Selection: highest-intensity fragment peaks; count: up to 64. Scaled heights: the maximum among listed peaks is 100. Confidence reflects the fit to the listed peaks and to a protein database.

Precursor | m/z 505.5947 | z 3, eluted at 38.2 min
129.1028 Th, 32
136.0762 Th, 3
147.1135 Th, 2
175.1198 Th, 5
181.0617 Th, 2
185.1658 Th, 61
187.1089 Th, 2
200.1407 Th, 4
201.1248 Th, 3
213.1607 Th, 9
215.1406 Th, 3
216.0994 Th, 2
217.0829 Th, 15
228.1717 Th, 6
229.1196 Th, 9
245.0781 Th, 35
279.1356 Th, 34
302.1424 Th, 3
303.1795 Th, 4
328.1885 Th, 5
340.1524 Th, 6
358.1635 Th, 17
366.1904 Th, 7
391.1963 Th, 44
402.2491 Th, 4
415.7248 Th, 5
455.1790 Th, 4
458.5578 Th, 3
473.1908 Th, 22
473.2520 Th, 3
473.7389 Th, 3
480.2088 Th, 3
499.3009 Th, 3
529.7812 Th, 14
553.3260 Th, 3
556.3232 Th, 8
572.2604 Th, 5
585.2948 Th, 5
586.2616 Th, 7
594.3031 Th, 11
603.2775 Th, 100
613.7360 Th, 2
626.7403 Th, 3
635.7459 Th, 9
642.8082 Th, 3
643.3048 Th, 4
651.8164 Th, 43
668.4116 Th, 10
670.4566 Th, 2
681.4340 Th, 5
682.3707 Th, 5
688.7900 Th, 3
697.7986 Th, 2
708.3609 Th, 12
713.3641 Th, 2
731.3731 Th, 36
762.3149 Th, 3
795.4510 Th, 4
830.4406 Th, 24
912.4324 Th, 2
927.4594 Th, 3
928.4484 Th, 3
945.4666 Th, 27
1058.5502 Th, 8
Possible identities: no reliable match
Neutral mass: 1513.762 Da

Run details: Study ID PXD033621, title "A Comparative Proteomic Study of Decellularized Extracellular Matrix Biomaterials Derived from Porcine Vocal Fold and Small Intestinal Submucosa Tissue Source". The sample under study is from Sus scrofa. Experimental condition: material: vocal fold; treatment: decellularized. Proteins were subjected to digestion with trypsin. Source instrument: Orbitrap Fusion.